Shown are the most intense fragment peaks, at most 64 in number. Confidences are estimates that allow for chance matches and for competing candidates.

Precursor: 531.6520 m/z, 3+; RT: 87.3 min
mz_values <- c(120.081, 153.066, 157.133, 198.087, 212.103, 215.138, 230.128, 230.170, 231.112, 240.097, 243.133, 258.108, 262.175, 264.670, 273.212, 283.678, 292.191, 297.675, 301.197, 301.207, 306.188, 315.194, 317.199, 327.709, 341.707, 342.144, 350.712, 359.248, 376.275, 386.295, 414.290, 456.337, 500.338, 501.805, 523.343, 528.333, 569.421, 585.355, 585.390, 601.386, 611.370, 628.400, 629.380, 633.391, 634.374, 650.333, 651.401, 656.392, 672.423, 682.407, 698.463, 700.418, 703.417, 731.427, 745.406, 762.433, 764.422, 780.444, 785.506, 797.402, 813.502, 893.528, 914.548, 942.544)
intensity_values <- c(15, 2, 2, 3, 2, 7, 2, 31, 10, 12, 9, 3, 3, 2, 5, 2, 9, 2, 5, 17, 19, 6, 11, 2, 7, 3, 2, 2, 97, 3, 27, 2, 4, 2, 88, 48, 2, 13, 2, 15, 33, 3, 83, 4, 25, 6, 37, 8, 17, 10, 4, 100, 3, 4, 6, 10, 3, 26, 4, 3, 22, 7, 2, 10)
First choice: [TMT6plex]-ALNTALEQFK[TMT6plex] 99%
Formula: C67[13C]8H123N15[15N]2O20; Precursor error: +0.1 ppm; Share of listed intensity explained: 84%; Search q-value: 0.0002; Measured neutral mass: 1591.934 Da
Assignments: 120.081 is Imm-F, 215.138 is internal LE-CO, 230.170 is intact tag, 240.097 is internal EQ-H2O, 243.133 is internal LE, 258.108 is internal EQ, 262.175 is y2 2+, 273.212 is a1, 301.207 is b1, 359.248 is y1-NH3, 376.275 is y1, 386.295 is a2, 414.290 is b2, 500.338 is a3, 523.343 is y2, 528.333 is b3, 601.386 is a4, 611.370 is b4-H2O, 629.380 is b4, 633.391 is y3-H2O, 634.374 is y3-NH3, 651.401 is y3, 672.423 is a5, 682.407 is b5-H2O, 700.418 is b5, 762.433 is y4-H2O, 780.444 is y4, 785.506 is a6, 813.502 is b6, 893.528 is y5, 914.548 is a7, 942.544 is b7

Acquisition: The origin of the sample is Drosophila melanogaster. Conditions of this sample: run type: fraction series; strain: w1118; material: thorax (skeletal muscle), male; mixed conditions: age 1 week and 8 weeks; fraction: 2. Protein cleavage by trypsin. Note that the data were acquired on Orbitrap Fusion with HCD fragmentation.